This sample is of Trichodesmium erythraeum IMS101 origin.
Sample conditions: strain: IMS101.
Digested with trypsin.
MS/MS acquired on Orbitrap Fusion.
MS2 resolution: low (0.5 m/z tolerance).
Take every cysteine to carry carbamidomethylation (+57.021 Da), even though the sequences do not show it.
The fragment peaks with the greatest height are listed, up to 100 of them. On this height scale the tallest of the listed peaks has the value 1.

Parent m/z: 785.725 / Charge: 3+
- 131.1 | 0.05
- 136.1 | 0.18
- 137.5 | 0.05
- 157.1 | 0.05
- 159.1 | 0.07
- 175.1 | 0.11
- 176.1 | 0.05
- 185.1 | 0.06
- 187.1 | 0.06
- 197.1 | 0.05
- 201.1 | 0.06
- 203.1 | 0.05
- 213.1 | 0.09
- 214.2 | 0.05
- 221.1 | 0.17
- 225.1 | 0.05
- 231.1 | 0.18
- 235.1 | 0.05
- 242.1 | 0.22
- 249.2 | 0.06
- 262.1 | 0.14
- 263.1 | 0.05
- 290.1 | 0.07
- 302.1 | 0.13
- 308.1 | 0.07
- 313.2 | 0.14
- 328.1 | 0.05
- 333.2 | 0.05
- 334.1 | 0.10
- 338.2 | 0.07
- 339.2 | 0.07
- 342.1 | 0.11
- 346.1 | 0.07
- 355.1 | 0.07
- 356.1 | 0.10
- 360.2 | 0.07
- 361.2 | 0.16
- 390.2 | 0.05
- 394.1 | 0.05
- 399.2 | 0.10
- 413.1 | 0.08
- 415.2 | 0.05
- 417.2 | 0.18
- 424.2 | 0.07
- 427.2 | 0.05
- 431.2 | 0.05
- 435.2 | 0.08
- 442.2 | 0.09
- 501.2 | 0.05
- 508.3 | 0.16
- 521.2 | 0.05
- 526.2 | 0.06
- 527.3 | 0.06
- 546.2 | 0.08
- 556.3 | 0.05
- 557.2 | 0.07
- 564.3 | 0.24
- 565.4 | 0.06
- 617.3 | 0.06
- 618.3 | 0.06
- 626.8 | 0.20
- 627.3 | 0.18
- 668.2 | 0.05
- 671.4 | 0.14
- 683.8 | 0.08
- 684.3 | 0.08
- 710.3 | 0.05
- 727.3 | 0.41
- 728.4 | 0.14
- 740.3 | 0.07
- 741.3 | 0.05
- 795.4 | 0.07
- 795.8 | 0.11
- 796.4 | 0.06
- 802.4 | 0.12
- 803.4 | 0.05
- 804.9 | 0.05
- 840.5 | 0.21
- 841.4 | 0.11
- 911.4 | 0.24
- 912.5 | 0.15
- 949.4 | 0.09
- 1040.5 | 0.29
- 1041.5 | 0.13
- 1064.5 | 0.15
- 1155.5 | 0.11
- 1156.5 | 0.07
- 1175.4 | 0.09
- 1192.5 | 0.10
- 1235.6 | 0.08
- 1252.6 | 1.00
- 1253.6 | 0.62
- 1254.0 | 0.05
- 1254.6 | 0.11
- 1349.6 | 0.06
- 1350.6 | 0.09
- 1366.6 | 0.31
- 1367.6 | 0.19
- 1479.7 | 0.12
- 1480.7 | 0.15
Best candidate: ADFTEALQLNPDEAIYFNKR
Confidence: confident, 99%
Modifications: none | Matched intensity: 53% | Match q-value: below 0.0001 | Protein: Tetratricopeptide TPR_2 (Tery_3314, Q10ZA6) | Organism: Trichodesmium erythraeum | Order not shown by the fragments: A1-D2, E5-Q8, N18-K19
Assigned peaks:
m/z 1252.6: y10
m/z 1253.6: y10 M+1
m/z 727.3: y5
m/z 1366.6: y11
m/z 1040.5: y8
m/z 911.4: y7
m/z 564.3: y4
m/z 840.5: y6
m/z 626.8: y10^2
m/z 1367.6: y11 M+1
m/z 417.2: y3
m/z 136.1: Imm-Y
m/z 912.5: y7 M+1
m/z 728.4: y5 M+1
m/z 1041.5: y8 M+1
m/z 1479.7: y12
m/z 841.4: y6 M+1
m/z 175.1: y1
m/z 1155.5: y9
m/z 334.1: b3
m/z 399.2: y3-H2O
m/z 546.2: b5-H2O or y4-H2O
m/z 435.2: b4
m/z 684.3: y11^2
m/z 1235.6: y10-NH3
m/z 159.1: a2
m/z 1156.5: y9 M+1
m/z 795.4: y13-H2O^2
m/z 740.3: y12^2
m/z 565.4: y4 M+1
m/z 187.1: b2
m/z 617.3: b6-H2O
m/z 1349.6: y11-NH3
m/z 710.3: y5-NH3
m/z 157.1: y1-H2O